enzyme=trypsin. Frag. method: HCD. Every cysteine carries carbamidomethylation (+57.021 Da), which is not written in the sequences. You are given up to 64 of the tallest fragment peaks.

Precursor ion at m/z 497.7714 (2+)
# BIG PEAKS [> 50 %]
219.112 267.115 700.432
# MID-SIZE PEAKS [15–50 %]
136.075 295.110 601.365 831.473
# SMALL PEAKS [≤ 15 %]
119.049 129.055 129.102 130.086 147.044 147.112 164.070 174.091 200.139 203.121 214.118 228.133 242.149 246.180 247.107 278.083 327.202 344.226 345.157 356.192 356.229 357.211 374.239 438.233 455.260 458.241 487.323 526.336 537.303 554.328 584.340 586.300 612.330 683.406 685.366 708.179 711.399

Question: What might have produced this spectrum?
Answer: YMVNLQVK
Chance of being right: 99%

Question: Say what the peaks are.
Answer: y1 147.112; y2 246.180; y3 374.239; y4 487.323; y5 601.365; y6 700.432; y7 831.473; b2 295.110; y1-H2O 129.102; y1-NH3 130.086; y3-H2O 356.229; y3-NH3 357.211; y5-NH3 584.340; y6-NH3 683.406; a2 267.115; int. NL-CO 200.139; int. VN 214.118; int. NL 228.133; int. LQ 242.149; int. VNL 327.202; int. MVN 345.157; int. NLQ 356.192; int. VNLQ 455.260; int. MVNL 458.241; imm(Y) 136.075